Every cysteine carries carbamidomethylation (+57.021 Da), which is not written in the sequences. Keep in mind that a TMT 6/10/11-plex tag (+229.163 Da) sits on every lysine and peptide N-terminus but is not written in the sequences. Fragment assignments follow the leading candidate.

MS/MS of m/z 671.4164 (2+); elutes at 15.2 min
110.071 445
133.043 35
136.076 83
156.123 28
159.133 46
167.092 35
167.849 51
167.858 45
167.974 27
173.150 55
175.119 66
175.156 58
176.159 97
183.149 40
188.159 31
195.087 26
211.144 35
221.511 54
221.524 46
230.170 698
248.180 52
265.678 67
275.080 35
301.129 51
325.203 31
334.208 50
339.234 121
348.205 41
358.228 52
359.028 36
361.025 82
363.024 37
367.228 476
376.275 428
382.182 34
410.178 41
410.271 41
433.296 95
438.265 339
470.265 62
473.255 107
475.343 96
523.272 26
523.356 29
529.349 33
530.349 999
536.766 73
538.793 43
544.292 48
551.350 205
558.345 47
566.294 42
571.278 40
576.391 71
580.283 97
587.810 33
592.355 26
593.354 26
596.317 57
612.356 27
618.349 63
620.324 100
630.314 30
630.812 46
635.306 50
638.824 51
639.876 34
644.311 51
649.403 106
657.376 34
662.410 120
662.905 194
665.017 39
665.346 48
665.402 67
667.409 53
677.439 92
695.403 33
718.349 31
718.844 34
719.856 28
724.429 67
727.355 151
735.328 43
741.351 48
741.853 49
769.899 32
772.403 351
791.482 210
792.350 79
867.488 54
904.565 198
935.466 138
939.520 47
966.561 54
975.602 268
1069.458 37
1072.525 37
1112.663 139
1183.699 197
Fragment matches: [(376.275, "y1 +K"), (475.343, "y2 +V"), (576.391, "y3 +T"), (677.439, "y4 +T"), (791.482, "y5 +N"), (904.565, "y6 +I"), (975.602, "y7 +A"), (367.228, "b1 +H"), (438.265, "b2 +A"), (551.350, "b3 +I"), (867.488, "b6 +NTT"), (966.561, "b7 +V"), (339.234, "a1"), (410.271, "a2"), (523.356, "a3"), (662.410, "parent-H2O++"), (662.905, "parent-NH3++"), (110.071, "imm H"), (230.170, "whole tag")]
Possible identities:
- HAINTTVK: confident
PTMs: only the fixed ones
Molecular formula: C54[13C]8H106N14[15N]2O16
Cleavages seen: 7 of 7
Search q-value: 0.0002
Observed mass: 1340.818 Da
Residues whose order the peaks leave open: none
Apparently also in the isolation window: QDALDYHSQGHPGK (3+), giving y2 433.296, b2 473.255, y3 530.349, b3 544.292, b4 657.376, y4 667.409, y5 724.429, b5 772.403, b6 935.466, y7 939.520, b7 1072.525

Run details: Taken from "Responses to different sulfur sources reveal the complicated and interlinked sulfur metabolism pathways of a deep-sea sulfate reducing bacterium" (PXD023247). The sample was sourced from Oceanidesulfovibrio marinus. Experimental condition: run type: fraction series; strain: CS1; material: cells. Enzyme: trypsin. Acquisition: HCD on Q Exactive Plus.